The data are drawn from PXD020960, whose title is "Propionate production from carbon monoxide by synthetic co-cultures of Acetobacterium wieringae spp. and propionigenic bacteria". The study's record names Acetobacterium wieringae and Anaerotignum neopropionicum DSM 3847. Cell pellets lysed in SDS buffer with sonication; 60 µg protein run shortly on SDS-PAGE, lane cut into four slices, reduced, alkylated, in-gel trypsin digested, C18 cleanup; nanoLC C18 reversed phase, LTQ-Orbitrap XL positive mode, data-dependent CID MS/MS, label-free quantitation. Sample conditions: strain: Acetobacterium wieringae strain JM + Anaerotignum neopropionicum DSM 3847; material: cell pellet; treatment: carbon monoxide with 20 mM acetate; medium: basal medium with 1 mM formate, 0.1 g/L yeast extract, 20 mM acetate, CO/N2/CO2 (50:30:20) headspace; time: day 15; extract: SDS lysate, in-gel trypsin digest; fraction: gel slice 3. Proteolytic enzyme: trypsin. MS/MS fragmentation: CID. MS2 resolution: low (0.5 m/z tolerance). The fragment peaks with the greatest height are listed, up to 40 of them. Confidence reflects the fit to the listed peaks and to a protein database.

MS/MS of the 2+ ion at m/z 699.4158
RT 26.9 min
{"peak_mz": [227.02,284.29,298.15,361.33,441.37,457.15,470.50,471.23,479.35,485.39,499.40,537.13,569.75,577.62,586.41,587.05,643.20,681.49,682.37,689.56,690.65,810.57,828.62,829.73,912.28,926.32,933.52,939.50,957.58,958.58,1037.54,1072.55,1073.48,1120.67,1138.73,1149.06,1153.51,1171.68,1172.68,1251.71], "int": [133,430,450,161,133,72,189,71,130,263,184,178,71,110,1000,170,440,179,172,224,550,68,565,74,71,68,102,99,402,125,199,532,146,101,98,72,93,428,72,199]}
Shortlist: {"ILVDEKPIETIK": 0.99}
Modified residues: none | Bonds covered: 8 of 11 | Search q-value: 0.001 | Protein match: Aliphatic sulfonates import ATP-binding protein SsuB (ssuB_1, A0A136WI88) | Residues the ladder does not order: K6-E9
Explained peaks: {"y3": 361.33, "y7": 828.62, "y8": 957.58, "y8(2+)": 479.35, "y9": 1072.55, "y9(2+)": 537.13, "y10": 1171.68, "y10(2+)": 586.41, "y11(2+)": 643.20, "b2": 227.02, "b4": 441.37, "b9": 1037.54, "b10": 1138.73, "b10(2+)": 569.75, "b11": 1251.71, "y7-18": 810.57, "y8-18": 939.50, "y8-18(2+)": 470.50, "y10-18(2+)": 577.62, "b6-17": 681.49, "b10-18": 1120.67, "a3": 298.15, "precursor-18(2+)": 690.65, "y7+i": 829.73, "y8+i": 958.58, "y9+i": 1073.48, "y10+i": 1172.68}